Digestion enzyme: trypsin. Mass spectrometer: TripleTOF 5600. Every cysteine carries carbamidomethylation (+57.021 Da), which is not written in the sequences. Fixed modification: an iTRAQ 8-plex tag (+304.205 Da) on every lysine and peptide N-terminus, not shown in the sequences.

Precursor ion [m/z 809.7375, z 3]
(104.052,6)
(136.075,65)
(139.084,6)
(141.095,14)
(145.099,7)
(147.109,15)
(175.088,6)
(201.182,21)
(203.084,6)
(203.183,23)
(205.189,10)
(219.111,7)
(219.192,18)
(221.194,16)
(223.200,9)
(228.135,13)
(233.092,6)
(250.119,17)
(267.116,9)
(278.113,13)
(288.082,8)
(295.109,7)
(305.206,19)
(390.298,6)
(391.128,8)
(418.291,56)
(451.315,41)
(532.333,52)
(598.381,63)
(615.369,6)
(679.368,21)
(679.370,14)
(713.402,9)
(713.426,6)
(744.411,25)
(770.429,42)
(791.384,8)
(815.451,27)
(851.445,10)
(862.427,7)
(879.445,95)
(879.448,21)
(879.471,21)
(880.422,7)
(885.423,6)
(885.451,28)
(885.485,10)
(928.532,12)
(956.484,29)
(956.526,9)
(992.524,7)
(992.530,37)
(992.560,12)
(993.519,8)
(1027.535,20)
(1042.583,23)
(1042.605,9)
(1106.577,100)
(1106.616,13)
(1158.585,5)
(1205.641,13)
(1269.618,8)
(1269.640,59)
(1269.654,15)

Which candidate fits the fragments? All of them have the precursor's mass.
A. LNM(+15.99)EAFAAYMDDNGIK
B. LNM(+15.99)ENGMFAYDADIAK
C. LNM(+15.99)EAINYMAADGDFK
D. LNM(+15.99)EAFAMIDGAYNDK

C
The matched b and y ions number 5 for A, 4 for B, 15 for C and 5 for D.

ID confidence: 99%
Peak assignments:
  451.315 y1 +K
  598.381 y2 +F
  713.402 y3 +D
  770.429 y4 +G
  885.451 y5 +D
  956.484 y6 +A
  1027.535 y7 +A
  1158.585 y8 +M
  418.291 b1 +L
  532.333 b2 +N
  679.370 b3 +M(+15.99)
  879.448 b5 +EA
  992.530 b6 +I
  1106.577 b7 +N
  1269.640 b8 +Y
  615.369 b3-CH4SO
  744.411 b4-CH4SO
  791.384 b4-NH3
  815.451 b5-CH4SO
  862.427 b5-NH3
  928.532 b6-CH4SO
  1205.641 b8-CH4SO
  390.298 a1
  175.088 int. MA-CO
  203.084 int. MA
  228.135 int. IN
  250.119 int. NY-CO
  267.116 int. YM-CO
  278.113 int. NY
  288.082 int. DGD
  295.109 int. YM
  391.128 int. NM(+15.99)E
  104.052 immonium M
  136.075 immonium Y